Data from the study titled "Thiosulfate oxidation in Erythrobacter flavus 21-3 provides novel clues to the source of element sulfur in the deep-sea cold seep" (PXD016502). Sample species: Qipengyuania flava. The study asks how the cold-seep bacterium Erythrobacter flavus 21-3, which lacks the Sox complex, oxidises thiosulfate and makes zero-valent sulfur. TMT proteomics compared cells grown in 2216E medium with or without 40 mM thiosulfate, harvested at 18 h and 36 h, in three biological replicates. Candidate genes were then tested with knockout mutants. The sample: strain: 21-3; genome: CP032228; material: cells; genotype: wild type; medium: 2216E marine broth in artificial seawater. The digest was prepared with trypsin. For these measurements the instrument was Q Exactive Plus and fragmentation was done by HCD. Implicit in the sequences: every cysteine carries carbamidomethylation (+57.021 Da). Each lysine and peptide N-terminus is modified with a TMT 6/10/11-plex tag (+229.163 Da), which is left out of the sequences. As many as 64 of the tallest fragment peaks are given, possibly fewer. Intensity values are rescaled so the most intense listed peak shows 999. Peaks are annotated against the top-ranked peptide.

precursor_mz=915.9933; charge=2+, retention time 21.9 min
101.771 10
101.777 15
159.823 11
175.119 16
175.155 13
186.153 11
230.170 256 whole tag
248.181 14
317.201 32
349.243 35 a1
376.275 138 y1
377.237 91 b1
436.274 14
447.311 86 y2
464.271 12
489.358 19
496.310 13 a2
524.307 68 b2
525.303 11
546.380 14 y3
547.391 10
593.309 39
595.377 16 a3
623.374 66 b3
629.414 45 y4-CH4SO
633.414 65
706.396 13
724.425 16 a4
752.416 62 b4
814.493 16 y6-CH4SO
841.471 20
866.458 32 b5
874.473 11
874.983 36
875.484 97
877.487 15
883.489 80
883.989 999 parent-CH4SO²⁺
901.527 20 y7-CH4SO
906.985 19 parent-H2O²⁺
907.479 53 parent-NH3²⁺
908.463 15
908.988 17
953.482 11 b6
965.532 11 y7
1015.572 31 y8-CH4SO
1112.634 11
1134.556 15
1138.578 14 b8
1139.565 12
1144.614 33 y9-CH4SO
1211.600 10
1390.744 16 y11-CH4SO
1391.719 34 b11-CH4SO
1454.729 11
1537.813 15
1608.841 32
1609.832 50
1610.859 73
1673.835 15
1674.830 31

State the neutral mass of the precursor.
1829.972 Da = 2 × (m/z − 1.00728).

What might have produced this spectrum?
1. FFVENSGQM[Oxidation]VAK	99%

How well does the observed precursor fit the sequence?
Referenced to the computed m/z of 915.9949, the error is -1.7 ppm.